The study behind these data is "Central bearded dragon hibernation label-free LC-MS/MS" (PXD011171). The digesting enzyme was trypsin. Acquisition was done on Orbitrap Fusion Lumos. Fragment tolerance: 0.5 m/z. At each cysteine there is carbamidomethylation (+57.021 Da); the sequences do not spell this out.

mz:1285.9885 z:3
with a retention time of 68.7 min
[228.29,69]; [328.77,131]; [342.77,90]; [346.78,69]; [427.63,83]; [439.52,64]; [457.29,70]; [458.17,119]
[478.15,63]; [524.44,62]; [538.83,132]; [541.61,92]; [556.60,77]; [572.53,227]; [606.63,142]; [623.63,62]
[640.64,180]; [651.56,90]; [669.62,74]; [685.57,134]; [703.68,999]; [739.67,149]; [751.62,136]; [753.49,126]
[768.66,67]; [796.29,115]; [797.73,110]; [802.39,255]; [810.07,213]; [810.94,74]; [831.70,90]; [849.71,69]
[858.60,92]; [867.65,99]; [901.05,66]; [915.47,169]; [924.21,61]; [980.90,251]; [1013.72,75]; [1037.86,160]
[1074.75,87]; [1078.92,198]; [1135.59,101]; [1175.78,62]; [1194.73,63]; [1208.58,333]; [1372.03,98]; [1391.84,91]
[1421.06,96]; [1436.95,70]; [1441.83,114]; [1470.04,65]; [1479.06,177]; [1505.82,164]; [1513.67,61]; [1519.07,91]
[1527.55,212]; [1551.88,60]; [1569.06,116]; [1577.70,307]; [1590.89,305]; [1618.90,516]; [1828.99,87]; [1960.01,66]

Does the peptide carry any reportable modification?
No modification to report.

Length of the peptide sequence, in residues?
Length: 34 residues.

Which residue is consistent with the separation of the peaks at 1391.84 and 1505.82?
The match is asparagine (N): gap 113.98, residue mass 114.04.

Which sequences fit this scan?
SFNRTPKGWTSENIPIMITIQPTEVNVVPETEDL [99%]

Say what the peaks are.
1441.83	y13
831.70	b7
1074.75	b9
1175.78	b10
1391.84	b12
1505.82	b13
753.49	b13++
1618.90	b14
810.07	b14++
858.60	b15++
1828.99	b16
1960.01	b17
980.90	b17++
1372.03	b24++
1135.59	b20-H2O++
1519.07	b27-H2O++
606.63	y5 or b5
685.57	y6-H2O or b6-H2O
703.68	y6 or b6
1577.70	y28++ or b28++

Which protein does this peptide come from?
Myozenin-2 (MYOZ2, A0A6J0STT9), residues 234 to 267.